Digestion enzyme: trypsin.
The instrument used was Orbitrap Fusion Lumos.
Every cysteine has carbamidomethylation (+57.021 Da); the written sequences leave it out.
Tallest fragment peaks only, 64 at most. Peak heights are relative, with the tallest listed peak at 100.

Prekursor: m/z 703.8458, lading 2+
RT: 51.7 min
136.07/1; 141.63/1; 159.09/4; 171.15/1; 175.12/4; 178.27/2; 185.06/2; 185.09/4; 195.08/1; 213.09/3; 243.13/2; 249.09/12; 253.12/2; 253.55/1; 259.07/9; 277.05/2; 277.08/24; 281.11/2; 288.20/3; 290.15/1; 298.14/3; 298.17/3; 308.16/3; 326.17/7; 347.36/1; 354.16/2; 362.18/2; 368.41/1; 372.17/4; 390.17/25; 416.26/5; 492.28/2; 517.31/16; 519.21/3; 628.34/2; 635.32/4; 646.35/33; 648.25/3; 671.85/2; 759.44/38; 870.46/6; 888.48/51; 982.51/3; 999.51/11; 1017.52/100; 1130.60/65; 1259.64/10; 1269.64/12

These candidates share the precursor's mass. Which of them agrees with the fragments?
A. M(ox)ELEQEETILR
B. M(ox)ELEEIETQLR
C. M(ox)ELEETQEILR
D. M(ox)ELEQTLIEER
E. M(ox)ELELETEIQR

Answer B: M(ox)ELEEIETQLR. Matches among the b and y ions: 9 for A, 14 for B, 11 for C, 8 for D and 10 for E.

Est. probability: 99%
Matched peaks: y1 (175.12) | b2-CH4SO (213.09) | EL internal (243.13) | a2 (249.09) | b2-H2O (259.07) | b2 (277.08) | y2 (288.20) | b3-CH4SO (326.17) | b3 (390.17) | y3 (416.26) | y4 (517.31) | b4 (519.21) | y5-H2O (628.34) | y5 (646.35) | b5 (648.25) | y6 (759.44) | y7-H2O (870.46) | y7 (888.48) | y8-H2O (999.51) | y8 (1017.52) | y9 (1130.60) | y10 (1259.64)